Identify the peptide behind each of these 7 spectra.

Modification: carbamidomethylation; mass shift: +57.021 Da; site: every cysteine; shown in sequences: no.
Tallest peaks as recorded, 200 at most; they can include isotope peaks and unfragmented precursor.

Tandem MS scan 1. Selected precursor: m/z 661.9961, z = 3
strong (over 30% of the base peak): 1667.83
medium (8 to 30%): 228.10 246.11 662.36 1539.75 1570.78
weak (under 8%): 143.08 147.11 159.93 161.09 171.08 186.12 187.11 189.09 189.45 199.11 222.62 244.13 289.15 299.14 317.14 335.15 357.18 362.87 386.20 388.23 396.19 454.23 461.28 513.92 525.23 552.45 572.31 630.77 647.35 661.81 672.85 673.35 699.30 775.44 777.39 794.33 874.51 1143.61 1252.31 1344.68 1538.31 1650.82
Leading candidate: TSGAPPESNPGDVKGEGTRK
Confidence: probable, 90%
Peak assignments: y1 147.11; y4 461.28; y6 647.35; y7 775.44; y7²⁺ 388.23; y8 874.51; y11 1143.61; y11²⁺ 572.31; y13 1344.68; y13²⁺ 672.85; y15 1570.78; y16 1667.83; b2 189.09; b3 246.11; b4 317.14; y15-NH3²⁺ 777.39; y16-NH3 1650.82; b2-H2O 171.08; b3-H2O 228.10; b4-H2O 299.14; b5-H2O 396.19; a2 161.09; a4 289.15; internal-KG 186.12; internal-PPESN 525.23

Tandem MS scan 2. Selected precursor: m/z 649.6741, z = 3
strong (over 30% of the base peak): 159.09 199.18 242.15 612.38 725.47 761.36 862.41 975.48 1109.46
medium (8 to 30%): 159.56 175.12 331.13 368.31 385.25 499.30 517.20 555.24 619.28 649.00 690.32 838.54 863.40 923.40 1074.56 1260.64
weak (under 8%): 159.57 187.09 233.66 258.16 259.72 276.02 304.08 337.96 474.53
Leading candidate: GGPSDHEATAWILINPLR
Confidence: probable, 90%
Peak assignments: y1 175.12; y3 385.25; y4 499.30; y5 612.38; y6 725.47; y7 838.54; b10 923.40; b11 1109.46; b11²⁺ 555.24; imm. W 159.09

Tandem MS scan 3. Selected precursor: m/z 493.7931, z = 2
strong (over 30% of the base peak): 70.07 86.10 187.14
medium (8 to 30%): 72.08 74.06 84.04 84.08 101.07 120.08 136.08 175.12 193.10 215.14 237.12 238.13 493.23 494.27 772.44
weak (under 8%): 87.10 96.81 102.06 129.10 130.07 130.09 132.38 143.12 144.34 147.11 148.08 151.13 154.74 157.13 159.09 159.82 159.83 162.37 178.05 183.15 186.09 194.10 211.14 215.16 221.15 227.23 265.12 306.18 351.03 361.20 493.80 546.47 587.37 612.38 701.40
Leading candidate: TLANILWR
Confidence: confident, 98%
Peak assignments: y1 175.12; y2 361.20; y4 587.37; y5 701.40; y6 772.44; b2 215.14; a1 74.06; a2 187.14; internal-AN 186.09; imm. L/I 86.10; imm. W 159.09; imm. L/I iso1 87.10

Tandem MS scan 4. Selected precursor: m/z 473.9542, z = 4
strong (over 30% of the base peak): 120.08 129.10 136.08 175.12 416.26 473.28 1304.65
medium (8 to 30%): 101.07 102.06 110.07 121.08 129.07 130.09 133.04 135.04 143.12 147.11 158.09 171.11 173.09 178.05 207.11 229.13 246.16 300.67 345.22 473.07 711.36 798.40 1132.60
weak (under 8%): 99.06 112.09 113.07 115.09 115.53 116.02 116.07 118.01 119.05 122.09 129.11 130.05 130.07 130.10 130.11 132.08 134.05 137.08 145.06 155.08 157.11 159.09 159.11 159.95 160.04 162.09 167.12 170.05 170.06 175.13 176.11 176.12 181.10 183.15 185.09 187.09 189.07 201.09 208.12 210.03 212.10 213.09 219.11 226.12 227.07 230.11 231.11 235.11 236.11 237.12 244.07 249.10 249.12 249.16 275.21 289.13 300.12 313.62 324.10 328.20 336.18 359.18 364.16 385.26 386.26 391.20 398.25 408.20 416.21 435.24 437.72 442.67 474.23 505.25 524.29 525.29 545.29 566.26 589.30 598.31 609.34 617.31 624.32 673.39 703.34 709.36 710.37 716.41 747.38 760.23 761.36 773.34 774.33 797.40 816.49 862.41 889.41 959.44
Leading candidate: AEHCEQEFTYYCKK
Confidence: confident, 99%
Peak assignments: y1 147.11; y2 275.21; y3 435.24; y4 598.31; y5 761.36; y6 862.41; y7²⁺ 505.25; b2 201.09; b7²⁺ 442.67; y1-H2O 129.10; y1-NH3 130.09; a2 173.09; imm. Q 101.07; imm. E 102.06; imm. H 110.07; imm. F 120.08; imm. C(cam) 133.04; imm. Y 136.08; imm. F iso1 121.08; imm. F iso2 122.09; imm. C(cam) iso1 134.05; imm. Y iso1 137.08

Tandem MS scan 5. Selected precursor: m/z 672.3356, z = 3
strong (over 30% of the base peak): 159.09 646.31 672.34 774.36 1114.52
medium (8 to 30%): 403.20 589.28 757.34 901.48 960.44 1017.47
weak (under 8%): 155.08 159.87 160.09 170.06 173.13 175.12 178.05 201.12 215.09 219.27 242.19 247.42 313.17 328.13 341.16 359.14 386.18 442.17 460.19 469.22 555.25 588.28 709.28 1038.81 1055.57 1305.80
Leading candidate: ISIKPTCTPGWQGWNNR
Confidence: confident, 99%
Peak assignments: y1 175.12; y3 403.20; y4 589.28; y5 646.31; y6 774.36; y7 960.44; y8 1017.47; y9 1114.52; b2 201.12; b8 901.48; b10 1055.57; y3-NH3 386.18; y6-NH3 757.34; a2 173.13; internal-PG 155.08; internal-IK 242.19; internal-PGW 341.16; internal-PTC 359.14; internal-PTCT 460.19; internal-PGWQ 469.22; imm. W 159.09; imm. W iso1 160.09

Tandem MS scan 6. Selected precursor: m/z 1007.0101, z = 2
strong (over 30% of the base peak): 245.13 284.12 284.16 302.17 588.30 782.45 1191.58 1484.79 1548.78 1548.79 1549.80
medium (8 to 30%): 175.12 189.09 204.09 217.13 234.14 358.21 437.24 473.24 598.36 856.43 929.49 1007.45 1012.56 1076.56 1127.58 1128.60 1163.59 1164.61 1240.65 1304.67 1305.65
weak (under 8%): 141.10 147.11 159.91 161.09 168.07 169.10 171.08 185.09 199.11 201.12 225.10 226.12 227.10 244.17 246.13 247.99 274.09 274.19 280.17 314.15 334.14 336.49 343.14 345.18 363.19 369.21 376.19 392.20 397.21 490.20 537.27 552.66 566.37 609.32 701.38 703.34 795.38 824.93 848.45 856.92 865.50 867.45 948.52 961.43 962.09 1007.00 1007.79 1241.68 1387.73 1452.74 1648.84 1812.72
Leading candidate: TSIYPFLDFM[+15.9949]PSPQVVR
Confidence: confident, 99%
Peak assignments: y1 175.12; y2 274.19; y5 598.36; y7 782.45; y8 929.49; y9 1076.56; y10 1191.58; y11 1304.67; y13 1548.79; y14²⁺ 856.43; b2 189.09; b3 302.17; y9-CH4SO 1012.56; y10-CH4SO 1127.58; y12-CH4SO 1387.73; y13-CH4SO 1484.79; b2-H2O 171.08; b3-H2O 284.16; a2 161.09; internal-PFL 358.21; internal-FLD 376.19; internal-PFLD 473.24; y13 iso1 1549.80

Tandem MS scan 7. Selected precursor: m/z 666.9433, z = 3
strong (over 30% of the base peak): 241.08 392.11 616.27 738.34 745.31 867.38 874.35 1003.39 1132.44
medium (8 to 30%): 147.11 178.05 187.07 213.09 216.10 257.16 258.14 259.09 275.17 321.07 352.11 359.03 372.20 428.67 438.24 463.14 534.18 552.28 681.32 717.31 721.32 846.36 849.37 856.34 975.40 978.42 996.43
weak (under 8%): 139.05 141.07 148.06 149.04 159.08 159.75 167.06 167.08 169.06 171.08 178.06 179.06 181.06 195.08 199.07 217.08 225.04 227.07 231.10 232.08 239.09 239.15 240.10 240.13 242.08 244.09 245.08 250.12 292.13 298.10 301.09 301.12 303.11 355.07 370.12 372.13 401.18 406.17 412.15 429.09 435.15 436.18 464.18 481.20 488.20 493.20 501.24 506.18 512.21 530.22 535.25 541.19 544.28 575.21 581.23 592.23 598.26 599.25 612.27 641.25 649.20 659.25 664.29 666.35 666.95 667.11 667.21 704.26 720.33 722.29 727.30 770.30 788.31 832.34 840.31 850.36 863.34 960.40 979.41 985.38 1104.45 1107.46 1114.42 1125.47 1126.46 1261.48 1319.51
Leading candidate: SQREDEEEEEGENYQK
Confidence: confident, 99%
Peak assignments: y1 147.11; y2 275.17; y3 438.24; y4 552.28; y5 681.32; y6 738.34; y7 867.38; y8 996.43; y9 1125.47; b2 216.10; b3 372.20; b4 501.24; b5 616.27; b6 745.31; b7 874.35; b8 1003.39; b9 1132.44; b10 1261.48; y2-H2O 257.16; y2-NH3 258.14; y4-NH3 535.25; y5-NH3 664.29; y6-H2O 720.33; y6-NH3 721.32; y7-H2O 849.37; y7-NH3 850.36; y8-H2O 978.42; y9-H2O 1107.46; b2-NH3 199.07; b5-H2O 598.26; b5-NH3 599.25; b6-H2O 727.30; b7-H2O 856.34; b7-H2O²⁺ 428.67; b8-H2O 985.38; b8-H2O²⁺ 493.20; b9-H2O 1114.42; a6 717.31; a7 846.36; a8 975.40; internal-EG-CO 159.08; internal-EG-H2O 169.06; internal-EG 187.07; internal-ED-CO 217.08; internal-ED-H2O 227.07; internal-EE-CO 231.10; internal-EE-H2O 241.08; internal-EN 244.09; internal-ED 245.08; internal-EE 259.09; internal-YQ 292.13; internal-GEN 301.12; internal-RED 401.18; internal-NYQ 406.17; internal-GENY 464.18; internal-REDE 530.22; internal-EE-H2O iso1 242.08

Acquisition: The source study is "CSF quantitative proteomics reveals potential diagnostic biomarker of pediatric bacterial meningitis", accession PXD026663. The sample under study is from Homo sapiens. The peptides come from proteins digested with trypsin. MS instrument: Q Exactive. Charge deconvolution was applied to those fragments whose charge was readable.